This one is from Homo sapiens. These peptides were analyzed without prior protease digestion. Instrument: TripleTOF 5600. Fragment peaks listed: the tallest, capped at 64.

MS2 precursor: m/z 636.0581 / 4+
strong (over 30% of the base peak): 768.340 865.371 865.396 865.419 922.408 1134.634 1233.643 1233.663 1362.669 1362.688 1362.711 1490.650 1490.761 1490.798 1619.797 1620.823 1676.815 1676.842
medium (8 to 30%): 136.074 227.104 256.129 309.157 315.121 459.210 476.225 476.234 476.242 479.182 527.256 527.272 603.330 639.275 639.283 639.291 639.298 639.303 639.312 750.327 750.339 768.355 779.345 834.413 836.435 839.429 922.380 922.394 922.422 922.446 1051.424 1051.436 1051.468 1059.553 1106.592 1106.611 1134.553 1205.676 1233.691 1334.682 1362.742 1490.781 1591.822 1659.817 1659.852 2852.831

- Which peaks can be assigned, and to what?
  136.07: imm. Y, 476.23: y3, 527.26: b5, 639.29: y4, 750.33: y5-18, 768.34: y5, 834.41: b8-17, 865.40: y6, 922.41: y7, 1051.44: y8, 1233.64: b11, 1334.68: a12, 1362.69: b12, 1490.76: b13, 1619.80: b14, 1620.82: b14+i, 1659.82: b15-17, 1676.82: b15

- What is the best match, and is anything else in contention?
  SPRGEPRAPWVEQEGPEYWDR - 99%

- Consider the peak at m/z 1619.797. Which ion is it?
  The ion at m/z 1619.797 is b14, corresponding to the first 14 residues (SPRGEPRAPWVEQE), charge 1+.

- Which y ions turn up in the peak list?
  y3, y4, y5, y6, y7 and y8.

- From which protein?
  HLA class I histocompatibility antigen, C alpha chain (HLA-C, P10321), residues 66 to 86.